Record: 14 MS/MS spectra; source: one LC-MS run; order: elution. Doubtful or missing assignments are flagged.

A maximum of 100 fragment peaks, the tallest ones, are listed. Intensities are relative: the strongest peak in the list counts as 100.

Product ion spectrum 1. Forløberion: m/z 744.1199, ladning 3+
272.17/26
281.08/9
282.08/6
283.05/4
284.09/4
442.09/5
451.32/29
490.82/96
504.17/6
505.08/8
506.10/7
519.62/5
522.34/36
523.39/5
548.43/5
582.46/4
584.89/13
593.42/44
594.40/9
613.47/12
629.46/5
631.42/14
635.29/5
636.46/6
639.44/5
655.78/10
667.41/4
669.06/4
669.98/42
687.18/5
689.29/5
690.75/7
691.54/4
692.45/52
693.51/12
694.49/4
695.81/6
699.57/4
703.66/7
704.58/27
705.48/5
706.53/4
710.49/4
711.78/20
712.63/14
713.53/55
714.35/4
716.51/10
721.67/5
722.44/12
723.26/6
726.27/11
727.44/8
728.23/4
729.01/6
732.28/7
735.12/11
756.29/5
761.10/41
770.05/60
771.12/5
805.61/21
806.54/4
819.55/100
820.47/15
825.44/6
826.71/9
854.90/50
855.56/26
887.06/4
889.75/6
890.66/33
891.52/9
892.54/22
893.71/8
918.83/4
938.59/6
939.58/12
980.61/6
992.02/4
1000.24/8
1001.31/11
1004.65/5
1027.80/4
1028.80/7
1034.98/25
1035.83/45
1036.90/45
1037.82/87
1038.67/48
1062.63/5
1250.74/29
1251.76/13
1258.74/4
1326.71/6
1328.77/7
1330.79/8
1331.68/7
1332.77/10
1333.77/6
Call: (tmtpro)-K(tmtpro)QN(deam)GMGLSIVAAK(tmtpro)
Confidence: 95%
Monoisotopic mass: 2229.3337 Da; Protein's organism: Homo sapiens
What each peak is: 451.32 (y1+); 522.34 (y2+); 593.42 (y3+); 692.45 (y4+); 805.61 (y5+); 892.54 (y6+); 1062.63 (y8+); 1250.74 (y10+); 980.61 (b3+); 490.82 (b3++); 584.89 (b5++); 613.47 (b6++); 669.98 (b7++); 713.53 (b8++); 770.05 (b9++); 819.55 (b10++); 854.90 (b11++); 890.66 (b12++); 704.58 (b8-H2O++); 761.10 (b9-H2O++); 523.39 (y2+ isotope); 594.40 (y3+ isotope); 693.51 (y4+ isotope); 806.54 (y5+ isotope); 893.71 (y6+ isotope); 1251.76 (y10+ isotope)

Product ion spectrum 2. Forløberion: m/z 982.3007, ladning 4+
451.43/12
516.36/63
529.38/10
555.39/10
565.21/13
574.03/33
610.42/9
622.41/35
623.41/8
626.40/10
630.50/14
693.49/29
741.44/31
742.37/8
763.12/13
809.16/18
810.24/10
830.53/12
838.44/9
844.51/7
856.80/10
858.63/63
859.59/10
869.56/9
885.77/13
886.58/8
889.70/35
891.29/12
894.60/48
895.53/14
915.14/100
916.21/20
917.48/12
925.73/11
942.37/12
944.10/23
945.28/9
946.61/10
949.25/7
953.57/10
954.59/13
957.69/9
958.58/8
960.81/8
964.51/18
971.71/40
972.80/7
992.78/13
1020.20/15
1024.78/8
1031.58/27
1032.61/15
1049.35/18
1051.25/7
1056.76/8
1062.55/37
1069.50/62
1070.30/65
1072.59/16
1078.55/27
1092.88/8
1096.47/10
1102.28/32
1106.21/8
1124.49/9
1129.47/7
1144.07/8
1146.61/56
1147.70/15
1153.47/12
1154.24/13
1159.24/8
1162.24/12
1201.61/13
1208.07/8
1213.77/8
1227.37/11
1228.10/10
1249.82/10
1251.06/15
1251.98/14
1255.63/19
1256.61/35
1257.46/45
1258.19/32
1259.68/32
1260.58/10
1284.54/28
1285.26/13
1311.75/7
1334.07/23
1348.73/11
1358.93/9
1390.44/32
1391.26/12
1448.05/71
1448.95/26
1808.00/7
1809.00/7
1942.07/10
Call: (tmtpro)-EPVISAVEQTAQRTTTTAVHIQPAQEQVRK(tmtpro) at M+1
Confidence: 95%
Monoisotopic mass: 3924.1678 Da; Protein's organism: Homo sapiens
What each peak is: 1259.68 (y8+); 1808.00 (y13+); 1284.54 (y20++); 830.53 (b5+); 1129.47 (b8+); 1257.46 (b9+); 1334.07 (b22++); 889.70 (b22+++); 451.43 (y1+ or b6++); 630.50 (y8++ or b3+); 1260.58 (y8+ isotope); 1809.00 (y13+ isotope)

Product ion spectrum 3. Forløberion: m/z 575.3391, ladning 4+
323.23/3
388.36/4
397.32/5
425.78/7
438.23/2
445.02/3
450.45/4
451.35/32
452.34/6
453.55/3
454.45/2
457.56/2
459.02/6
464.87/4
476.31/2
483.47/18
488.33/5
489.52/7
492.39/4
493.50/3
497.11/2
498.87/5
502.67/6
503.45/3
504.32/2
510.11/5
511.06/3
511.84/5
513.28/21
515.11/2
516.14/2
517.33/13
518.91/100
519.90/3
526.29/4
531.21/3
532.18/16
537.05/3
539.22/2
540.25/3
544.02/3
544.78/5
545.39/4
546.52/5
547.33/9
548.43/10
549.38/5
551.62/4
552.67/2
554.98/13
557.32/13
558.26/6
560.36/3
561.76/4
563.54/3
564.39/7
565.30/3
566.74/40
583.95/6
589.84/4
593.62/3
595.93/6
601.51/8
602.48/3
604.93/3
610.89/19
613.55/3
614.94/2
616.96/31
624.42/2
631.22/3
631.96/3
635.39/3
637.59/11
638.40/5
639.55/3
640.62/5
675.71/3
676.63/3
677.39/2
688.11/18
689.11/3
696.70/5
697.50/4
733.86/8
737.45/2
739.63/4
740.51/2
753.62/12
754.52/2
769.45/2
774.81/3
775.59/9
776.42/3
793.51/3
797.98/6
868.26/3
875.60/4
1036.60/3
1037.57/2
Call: (tmtpro)-DVLAEAN(deam)GTFALNLLK(tmtpro)
Confidence: 45%
Lower-ranked matches: (tmtpro)-DVLAEANGTFALNLLK(tmtpro) at M+1, 25%; (tmtpro)-DVLAEANGTFALN(deam)LLK(tmtpro), 5%
A deamidated peptide is hard to tell from a heavier isotope of the unmodified one.
What each peak is, taking the likeliest candidate: 451.35 (y1+); 564.39 (y2+); 547.33 (y2-NH3+); 452.34 (y1+ isotope); 565.30 (y2+ isotope)

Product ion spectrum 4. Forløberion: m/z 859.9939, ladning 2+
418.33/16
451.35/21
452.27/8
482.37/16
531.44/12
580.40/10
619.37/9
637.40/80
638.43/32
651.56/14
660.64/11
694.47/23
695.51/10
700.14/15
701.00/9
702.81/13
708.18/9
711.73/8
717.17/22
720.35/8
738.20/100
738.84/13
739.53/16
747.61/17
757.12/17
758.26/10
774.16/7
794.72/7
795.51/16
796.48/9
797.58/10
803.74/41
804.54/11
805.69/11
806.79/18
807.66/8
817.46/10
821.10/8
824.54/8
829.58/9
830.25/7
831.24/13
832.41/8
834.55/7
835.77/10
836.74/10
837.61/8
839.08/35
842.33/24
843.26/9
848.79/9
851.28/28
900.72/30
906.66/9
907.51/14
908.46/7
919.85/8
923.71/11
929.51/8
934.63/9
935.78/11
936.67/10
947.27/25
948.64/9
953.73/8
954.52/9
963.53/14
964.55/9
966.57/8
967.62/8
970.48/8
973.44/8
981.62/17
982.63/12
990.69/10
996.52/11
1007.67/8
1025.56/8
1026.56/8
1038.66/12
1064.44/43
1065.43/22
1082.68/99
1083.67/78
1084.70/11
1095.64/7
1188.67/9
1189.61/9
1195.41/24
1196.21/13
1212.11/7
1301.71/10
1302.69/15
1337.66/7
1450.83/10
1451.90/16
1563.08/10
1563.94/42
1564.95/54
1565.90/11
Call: (tmtpro)-ILYTWTPGTLLH
Confidence: 99%
Monoisotopic mass: 1717.9728 Da; Protein's organism: Homo sapiens
What each peak is: 637.40 (y6+); 1025.56 (y9+); 1188.67 (y10+); 1301.71 (y11+); 651.56 (y11++); 418.33 (b1+); 531.44 (b2+); 694.47 (b3+); 795.51 (b4+); 981.62 (b5+); 1082.68 (b6+); 1337.66 (b9+); 1450.83 (b10+); 1563.94 (b11+); 619.37 (y6-H2O+); 720.35 (y7-H2O+); 963.53 (b5-H2O+); 953.73 (a5+); 851.28 (parent-H2O++); 638.43 (y6+ isotope); 695.51 (b3+ isotope); 796.48 (b4+ isotope); 964.55 (b5-H2O+ isotope); 982.63 (b5+ isotope); 1083.67 (b6+ isotope)

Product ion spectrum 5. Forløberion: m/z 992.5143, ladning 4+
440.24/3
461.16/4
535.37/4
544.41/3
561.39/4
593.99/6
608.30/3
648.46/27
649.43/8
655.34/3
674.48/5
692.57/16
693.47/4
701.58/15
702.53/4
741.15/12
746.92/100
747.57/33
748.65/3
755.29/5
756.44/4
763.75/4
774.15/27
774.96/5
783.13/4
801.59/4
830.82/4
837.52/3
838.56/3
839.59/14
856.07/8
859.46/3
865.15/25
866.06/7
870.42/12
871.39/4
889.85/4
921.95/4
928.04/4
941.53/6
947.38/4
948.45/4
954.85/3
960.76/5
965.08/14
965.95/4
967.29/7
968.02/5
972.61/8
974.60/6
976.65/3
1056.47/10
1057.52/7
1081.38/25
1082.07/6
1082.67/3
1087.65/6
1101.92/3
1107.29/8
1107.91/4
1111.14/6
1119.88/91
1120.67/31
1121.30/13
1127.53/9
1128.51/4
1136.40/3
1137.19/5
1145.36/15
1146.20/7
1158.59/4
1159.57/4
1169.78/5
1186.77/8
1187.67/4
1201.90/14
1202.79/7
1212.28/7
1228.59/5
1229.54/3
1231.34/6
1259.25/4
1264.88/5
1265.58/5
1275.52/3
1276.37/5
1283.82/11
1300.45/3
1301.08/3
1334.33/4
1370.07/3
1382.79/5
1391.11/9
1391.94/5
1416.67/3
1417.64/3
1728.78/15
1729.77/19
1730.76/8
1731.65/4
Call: (tmtpro)-MVIPGGIDVNTYLQ(deam)K(tmtpro)PSQGMTAADDFFQGTR
Confidence: 45%
Lower-ranked matches: (tmtpro)-MVIPGGIDVNTYLQK(tmtpro)PSQ(deam)GMTAADDFFQGTR, 35%; (tmtpro)-MVIPGGIDVNTYLQK(tmtpro)PSQGMTAADDFFQGTR at M+1, 5%
Protein's organism: Homo sapiens
What each peak is, taking the likeliest candidate: 461.16 (y4+); 608.30 (y5+); 870.42 (y7+); 1056.47 (y9+); 1127.53 (y10+); 1228.59 (y11+); 1416.67 (y13+); 1728.78 (y16+); 865.15 (y16++); 1081.38 (y17++); 1201.90 (y19++); 1283.82 (y20++); 1334.33 (y21++); 1391.11 (y22++); 1107.29 (y28+++); 535.37 (b2+); 648.46 (b3+); 859.46 (b6+); 972.61 (b7+); 1087.65 (b8+); 1186.77 (b9+); 701.58 (b11++); 839.59 (b13++); 1119.88 (b15++); 1212.28 (b17++); 1276.37 (b18++); 856.07 (y16-H2O++ or y20+++); 1145.36 (y18++ or y29+++); 649.43 (b3+ isotope); 871.39 (y7+ isotope); 1057.52 (y9+ isotope); 1128.51 (y10+ isotope); 1187.67 (b9+ isotope); 1229.54 (y11+ isotope); 1417.64 (y13+ isotope); 1729.77 (y16+ isotope)

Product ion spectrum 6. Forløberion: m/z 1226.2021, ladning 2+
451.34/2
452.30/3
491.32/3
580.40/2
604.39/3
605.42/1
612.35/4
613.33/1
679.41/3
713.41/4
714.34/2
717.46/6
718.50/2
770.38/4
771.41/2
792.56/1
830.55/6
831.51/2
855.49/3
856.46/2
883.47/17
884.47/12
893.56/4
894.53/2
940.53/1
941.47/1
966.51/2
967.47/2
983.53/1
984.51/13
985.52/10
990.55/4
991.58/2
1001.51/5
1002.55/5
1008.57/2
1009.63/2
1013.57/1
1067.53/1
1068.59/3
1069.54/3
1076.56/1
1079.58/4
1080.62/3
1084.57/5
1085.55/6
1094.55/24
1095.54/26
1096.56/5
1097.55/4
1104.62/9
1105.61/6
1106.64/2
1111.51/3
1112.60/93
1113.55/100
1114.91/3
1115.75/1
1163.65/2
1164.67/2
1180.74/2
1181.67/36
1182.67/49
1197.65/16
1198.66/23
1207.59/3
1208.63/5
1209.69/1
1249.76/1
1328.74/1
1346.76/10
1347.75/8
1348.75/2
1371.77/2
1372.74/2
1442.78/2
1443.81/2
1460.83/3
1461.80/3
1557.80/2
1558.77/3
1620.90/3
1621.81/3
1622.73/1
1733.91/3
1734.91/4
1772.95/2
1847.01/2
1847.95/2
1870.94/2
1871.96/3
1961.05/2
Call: (tmtpro)-WLLLC(cam)NPGLADTIVEK(tmtpro) at M+1
Confidence: 80%
Lower-ranked matches: (tmtpro)-WLLLC(cam)N(deam)PGLADTIVEK(tmtpro), 10%
A deamidated peptide is hard to tell from a heavier isotope of the unmodified one.
Protein's organism: Homo sapiens
What each peak is, taking the likeliest candidate: 451.34 (y1+); 580.40 (y2+); 679.41 (y3+); 792.56 (y4+); 893.56 (y5+); 1008.57 (y6+); 1079.58 (y7+); 1346.76 (y10+); 1460.83 (y11+); 1620.90 (y12+); 1733.91 (y13+); 491.32 (b1+); 604.39 (b2+); 717.46 (b3+); 830.55 (b4+); 1104.62 (b6+); 1371.77 (b9+); 1557.80 (b11+); 605.42 (b2+ isotope); 718.50 (b3+ isotope); 831.51 (b4+ isotope); 894.53 (y5+ isotope); 1009.63 (y6+ isotope); 1080.62 (y7+ isotope); 1105.61 (b6+ isotope); 1347.75 (y10+ isotope); 1372.74 (b9+ isotope); 1621.81 (y12+ isotope); 1734.91 (y13+ isotope)

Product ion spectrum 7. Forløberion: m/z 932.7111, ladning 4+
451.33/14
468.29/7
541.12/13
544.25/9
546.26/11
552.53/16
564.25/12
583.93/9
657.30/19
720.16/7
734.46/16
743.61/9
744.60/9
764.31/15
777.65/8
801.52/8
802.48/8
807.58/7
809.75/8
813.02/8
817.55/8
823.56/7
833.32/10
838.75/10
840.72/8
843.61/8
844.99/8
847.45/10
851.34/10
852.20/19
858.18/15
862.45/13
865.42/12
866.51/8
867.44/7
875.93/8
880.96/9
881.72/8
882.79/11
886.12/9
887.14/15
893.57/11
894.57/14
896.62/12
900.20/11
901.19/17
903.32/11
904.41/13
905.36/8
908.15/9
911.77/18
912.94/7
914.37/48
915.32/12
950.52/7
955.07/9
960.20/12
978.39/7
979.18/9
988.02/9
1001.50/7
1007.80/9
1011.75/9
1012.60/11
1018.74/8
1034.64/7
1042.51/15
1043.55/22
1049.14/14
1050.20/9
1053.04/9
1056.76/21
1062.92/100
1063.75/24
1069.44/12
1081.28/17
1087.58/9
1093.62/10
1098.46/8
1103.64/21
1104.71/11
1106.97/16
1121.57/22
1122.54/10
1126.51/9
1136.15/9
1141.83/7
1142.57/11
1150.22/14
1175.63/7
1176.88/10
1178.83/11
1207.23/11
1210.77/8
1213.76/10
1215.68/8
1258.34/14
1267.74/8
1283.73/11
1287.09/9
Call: (tmtpro)-LSDQC(cam)TGLQGFLVFHSFGGGTGSGFTSLLM(ox)ER at M+1
Confidence: 50%
What each peak is: 451.33 (y3+); 564.25 (y4+); 764.31 (y6+); 865.42 (y7+); 1012.60 (y8+); 1069.44 (y9+); 1213.76 (y11+); 1210.77 (y23++); 807.58 (y23+++); 1121.57 (b17++); 1150.22 (b18++); 1178.83 (b19++); 1207.23 (b20++); 866.51 (y7+ isotope)

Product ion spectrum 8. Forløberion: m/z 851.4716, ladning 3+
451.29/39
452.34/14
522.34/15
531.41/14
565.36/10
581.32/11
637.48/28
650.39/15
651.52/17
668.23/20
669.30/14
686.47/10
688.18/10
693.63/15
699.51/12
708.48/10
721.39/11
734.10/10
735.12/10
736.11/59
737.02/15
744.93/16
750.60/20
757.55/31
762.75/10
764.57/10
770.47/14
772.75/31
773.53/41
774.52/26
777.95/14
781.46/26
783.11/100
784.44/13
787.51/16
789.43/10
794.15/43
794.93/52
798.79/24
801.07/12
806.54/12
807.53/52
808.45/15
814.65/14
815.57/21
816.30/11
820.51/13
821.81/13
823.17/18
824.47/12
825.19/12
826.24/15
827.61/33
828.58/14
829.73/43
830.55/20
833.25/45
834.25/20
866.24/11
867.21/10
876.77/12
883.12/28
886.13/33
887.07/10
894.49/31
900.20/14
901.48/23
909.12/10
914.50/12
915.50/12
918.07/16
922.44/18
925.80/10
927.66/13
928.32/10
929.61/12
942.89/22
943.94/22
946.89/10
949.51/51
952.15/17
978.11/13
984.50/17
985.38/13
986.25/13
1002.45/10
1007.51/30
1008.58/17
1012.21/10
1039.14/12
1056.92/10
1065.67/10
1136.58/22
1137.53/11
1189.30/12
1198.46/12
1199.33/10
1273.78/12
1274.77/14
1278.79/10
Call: (tmtpro)-LLPGSEYLTHELLLSC(cam)VFR at M+1
Confidence: 99%
Monoisotopic mass: 2550.3841 Da; Protein's organism: Homo sapiens
What each peak is: 581.32 (y4+); 668.23 (y5+); 781.46 (y6+); 894.49 (y7+); 1007.51 (y8+); 1136.58 (y9+); 637.48 (y10++); 531.41 (b2+); 901.48 (b6+); 1278.79 (b9+); 708.48 (b10++); 772.75 (b11++); 829.73 (b12++); 886.13 (b13++); 986.25 (b15++); 1189.30 (b18++); 1008.58 (y8+ isotope); 1137.53 (y9+ isotope)

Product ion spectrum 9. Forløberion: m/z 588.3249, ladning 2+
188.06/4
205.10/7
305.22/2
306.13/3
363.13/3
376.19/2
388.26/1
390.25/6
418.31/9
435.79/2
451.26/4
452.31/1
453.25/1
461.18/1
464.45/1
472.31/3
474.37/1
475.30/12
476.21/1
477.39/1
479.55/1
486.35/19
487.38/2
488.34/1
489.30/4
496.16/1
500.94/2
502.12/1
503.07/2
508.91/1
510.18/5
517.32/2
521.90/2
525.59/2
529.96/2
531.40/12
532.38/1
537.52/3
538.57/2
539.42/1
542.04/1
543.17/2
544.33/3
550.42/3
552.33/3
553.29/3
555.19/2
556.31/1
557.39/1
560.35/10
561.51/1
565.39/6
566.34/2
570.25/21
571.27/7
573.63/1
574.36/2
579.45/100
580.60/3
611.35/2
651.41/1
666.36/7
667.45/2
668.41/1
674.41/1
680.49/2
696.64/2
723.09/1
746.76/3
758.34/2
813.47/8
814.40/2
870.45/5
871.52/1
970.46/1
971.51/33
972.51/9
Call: (tmtpro)-IFTFGTW
Confidence: 99%
Monoisotopic mass: 1174.6347 Da; Protein's organism: Homo sapiens
What each peak is: 205.10 (y1+); 306.13 (y2+); 363.13 (y3+); 510.18 (y4+); 611.35 (y5+); 418.31 (b1+); 565.39 (b2+); 666.36 (b3+); 813.47 (b4+); 870.45 (b5+); 971.51 (b6+); 188.06 (y1-NH3+); 390.25 (a1+); 579.45 (parent-H2O++); 566.34 (b2+ isotope); 667.45 (b3+ isotope); 814.40 (b4+ isotope); 871.52 (b5+ isotope); 972.51 (b6+ isotope)

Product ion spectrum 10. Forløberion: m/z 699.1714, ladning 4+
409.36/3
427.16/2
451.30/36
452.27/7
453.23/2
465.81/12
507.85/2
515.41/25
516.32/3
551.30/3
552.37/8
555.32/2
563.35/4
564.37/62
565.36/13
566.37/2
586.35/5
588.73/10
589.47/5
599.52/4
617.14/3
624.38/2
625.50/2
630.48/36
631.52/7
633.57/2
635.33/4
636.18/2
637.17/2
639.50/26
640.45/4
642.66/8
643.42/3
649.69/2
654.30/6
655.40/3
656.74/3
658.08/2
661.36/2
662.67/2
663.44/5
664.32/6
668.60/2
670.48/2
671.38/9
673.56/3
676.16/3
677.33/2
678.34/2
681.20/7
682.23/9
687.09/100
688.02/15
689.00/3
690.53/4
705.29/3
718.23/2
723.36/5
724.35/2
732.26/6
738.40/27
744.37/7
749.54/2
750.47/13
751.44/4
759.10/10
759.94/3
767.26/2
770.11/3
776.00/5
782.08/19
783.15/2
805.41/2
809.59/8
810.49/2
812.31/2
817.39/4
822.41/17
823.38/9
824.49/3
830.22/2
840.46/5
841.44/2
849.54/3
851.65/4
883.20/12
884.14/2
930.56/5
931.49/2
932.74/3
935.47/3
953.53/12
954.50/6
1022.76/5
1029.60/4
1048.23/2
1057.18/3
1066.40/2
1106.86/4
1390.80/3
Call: (tmtpro)-LN(deam)GQVLVFTLPLTDQVSVIK(tmtpro)
Confidence: 85%
Lower-ranked matches: (tmtpro)-LNGQ(deam)VLVFTLPLTDQVSVIK(tmtpro), 10%
The fragments leave the site open.
Monoisotopic mass: 2792.6549 Da; Protein's organism: Homo sapiens
What each peak is, taking the likeliest candidate: 451.30 (y1+); 564.37 (y2+); 663.44 (y3+); 750.47 (y4+); 849.54 (y5+); 759.10 (y11++); 809.59 (y12++); 883.20 (y13++); 817.39 (b5+); 930.56 (b6+); 465.81 (b6++); 1029.60 (b7+); 639.50 (b9++); 1390.80 (b10+); 687.09 (b10-H2O++); 515.41 (b2-H2O+ or b7++); 452.27 (y1+ isotope); 565.36 (y2+ isotope); 751.44 (y4+ isotope); 931.49 (b6+ isotope)

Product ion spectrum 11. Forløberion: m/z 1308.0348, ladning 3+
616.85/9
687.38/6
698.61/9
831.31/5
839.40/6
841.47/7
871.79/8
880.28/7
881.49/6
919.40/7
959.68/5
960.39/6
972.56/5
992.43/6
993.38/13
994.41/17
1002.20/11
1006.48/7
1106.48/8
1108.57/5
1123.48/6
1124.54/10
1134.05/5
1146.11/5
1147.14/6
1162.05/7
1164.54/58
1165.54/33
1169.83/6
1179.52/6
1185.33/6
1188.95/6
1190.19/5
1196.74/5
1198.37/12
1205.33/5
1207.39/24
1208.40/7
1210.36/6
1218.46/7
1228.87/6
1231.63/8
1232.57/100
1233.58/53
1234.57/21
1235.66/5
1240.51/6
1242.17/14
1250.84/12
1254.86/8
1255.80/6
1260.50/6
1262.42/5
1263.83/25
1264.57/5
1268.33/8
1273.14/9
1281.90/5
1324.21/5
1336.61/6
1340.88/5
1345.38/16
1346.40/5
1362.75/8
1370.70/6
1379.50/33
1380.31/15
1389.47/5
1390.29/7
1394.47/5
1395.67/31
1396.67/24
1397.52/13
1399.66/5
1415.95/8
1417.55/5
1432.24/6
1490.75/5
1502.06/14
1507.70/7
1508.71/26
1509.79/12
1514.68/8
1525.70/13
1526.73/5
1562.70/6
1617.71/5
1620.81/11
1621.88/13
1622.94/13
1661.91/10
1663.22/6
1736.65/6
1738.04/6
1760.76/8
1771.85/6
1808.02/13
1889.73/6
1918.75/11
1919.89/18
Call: (tmtpro)-AAMAAAQSGTPGPVFVELPVDVLYPYFM(ox)VQK(tmtpro) at M+1
Confidence: 90%
Monoisotopic mass: 3920.0753 Da; Protein's organism: Homo sapiens
What each peak is: 972.56 (y5+); 1232.57 (y7+); 616.85 (y7++); 1395.67 (y8+); 698.61 (y8++); 1508.71 (y9+); 1918.75 (y13+); 1379.50 (y21++); 1502.06 (y24++); 1738.04 (y29++); 919.40 (b7+); 1006.48 (b8+); 1164.54 (b10+); 1514.68 (b14+); 1661.91 (b15+); 1760.76 (b16+); 1002.20 (b18++); 1207.39 (b22++); 1263.83 (b23++); 1345.38 (b24++); 1490.75 (y9-H2O+); 1198.37 (b22-H2O++); 1254.86 (b23-H2O++); 1165.54 (b10+ isotope); 1233.58 (y7+ isotope); 1396.67 (y8+ isotope); 1509.79 (y9+ isotope)

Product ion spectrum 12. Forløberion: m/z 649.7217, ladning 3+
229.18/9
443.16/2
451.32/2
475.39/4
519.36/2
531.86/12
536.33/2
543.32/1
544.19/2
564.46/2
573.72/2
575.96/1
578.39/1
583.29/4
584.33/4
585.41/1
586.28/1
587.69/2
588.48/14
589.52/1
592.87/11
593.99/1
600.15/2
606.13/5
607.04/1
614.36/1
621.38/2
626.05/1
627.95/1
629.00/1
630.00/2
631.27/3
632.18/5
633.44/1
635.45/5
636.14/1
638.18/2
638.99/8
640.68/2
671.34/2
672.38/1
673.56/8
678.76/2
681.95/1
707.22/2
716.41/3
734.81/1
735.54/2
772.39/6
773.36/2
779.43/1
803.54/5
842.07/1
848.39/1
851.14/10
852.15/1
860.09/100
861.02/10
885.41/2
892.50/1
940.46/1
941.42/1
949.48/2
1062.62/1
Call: (tmtpro)-TIPYLGLLTSQNLPL
Confidence: 90%
Monoisotopic mass: 1946.1413 Da; Protein's organism: Homo sapiens
What each peak is: 229.18 (y2+); 671.34 (y6+); 772.39 (y7+); 885.41 (y8+); 519.36 (b2+); 949.48 (b6+); 531.86 (b7++); 588.48 (b8++); 638.99 (b9++); 803.54 (b12++); 860.09 (b13++); 673.56 (b10-H2O++); 851.14 (b13-H2O++); 672.38 (y6+ isotope); 773.36 (y7+ isotope)

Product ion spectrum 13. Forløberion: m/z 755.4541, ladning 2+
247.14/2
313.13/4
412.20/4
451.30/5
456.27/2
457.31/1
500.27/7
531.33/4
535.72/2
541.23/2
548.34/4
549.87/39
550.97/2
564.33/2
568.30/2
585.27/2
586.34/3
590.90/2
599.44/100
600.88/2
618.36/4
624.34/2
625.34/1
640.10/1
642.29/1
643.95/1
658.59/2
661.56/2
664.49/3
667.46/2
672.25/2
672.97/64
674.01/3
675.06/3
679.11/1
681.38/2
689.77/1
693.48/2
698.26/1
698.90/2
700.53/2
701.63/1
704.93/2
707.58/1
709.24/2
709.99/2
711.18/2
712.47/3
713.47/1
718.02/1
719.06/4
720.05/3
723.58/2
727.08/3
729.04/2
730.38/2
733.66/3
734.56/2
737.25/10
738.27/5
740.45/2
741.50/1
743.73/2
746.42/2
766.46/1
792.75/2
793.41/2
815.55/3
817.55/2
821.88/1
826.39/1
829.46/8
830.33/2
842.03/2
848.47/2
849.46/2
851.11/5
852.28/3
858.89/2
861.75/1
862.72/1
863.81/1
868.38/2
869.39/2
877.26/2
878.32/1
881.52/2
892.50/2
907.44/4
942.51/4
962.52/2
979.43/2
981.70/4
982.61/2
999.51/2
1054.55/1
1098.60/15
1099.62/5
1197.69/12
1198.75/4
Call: (tmtpro)-LISPNLGVVFF
Confidence: 90%
Monoisotopic mass: 1508.8927 Da; Protein's organism: Homo sapiens
What each peak is: 313.13 (y2+); 412.20 (y3+); 568.30 (y5+); 681.38 (y6+); 892.50 (y8+); 979.43 (y9+); 531.33 (b2+); 618.36 (b3+); 829.46 (b5+); 942.51 (b6+); 999.51 (b7+); 1098.60 (b8+); 1197.69 (b9+); 962.52 (y9-NH3+); 981.70 (b7-H2O+); 830.33 (b5+ isotope); 1099.62 (b8+ isotope); 1198.75 (b9+ isotope)

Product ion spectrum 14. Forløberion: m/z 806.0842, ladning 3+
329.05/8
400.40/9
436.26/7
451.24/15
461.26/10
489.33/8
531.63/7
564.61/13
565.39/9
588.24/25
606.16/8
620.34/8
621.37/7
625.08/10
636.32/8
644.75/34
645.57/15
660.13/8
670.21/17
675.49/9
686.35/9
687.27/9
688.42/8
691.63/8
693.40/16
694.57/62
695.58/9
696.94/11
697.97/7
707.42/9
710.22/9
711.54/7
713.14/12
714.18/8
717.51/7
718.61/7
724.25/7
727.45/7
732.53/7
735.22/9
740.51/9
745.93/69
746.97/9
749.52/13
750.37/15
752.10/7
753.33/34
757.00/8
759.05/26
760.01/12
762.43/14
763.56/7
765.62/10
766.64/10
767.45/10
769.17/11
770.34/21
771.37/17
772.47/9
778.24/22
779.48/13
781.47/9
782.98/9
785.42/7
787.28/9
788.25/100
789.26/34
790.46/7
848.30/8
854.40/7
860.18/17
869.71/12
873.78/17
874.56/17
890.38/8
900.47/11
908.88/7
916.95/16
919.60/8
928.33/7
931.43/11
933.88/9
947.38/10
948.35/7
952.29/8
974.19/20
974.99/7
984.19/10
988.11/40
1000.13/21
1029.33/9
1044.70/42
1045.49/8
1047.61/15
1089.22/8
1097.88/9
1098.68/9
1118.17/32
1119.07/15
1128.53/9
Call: (tmtpro)-MPTDVVDLLVEVMDIIM(ox)Y
Confidence: 90%
Monoisotopic mass: 2415.2312 Da; Protein's organism: Homo sapiens
What each peak is: 329.05 (y2+); 670.21 (y5+); 900.47 (y7+); 1029.33 (y8+); 1128.53 (y9+); 436.26 (b1+); 749.52 (b4+); 848.30 (b5+); 947.38 (b6+); 644.75 (b9++); 694.57 (b10++); 759.05 (b11++); 931.43 (b14++); 988.11 (b15++); 1044.70 (b16++); 1118.17 (b17++); 948.35 (b6+ isotope)

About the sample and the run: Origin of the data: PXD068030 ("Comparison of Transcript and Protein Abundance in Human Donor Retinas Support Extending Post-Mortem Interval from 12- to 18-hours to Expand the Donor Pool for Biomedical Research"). Taxonomy: Homo sapiens. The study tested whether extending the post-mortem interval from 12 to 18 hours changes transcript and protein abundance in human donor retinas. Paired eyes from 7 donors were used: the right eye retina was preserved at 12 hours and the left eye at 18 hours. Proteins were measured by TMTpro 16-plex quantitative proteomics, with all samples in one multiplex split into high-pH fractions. Sample details: material: retina (macular punch inferior to fovea); mixed in multiplex: post-mortem interval 12 h and 18 h, 7 donors; fraction: high pH fraction 34% acetonitrile. Proteins were digested with trypsin. Spectra from Orbitrap Eclipse, fragmentation method CID. Low-resolution MS/MS; allow 0.5 m/z on fragment masses.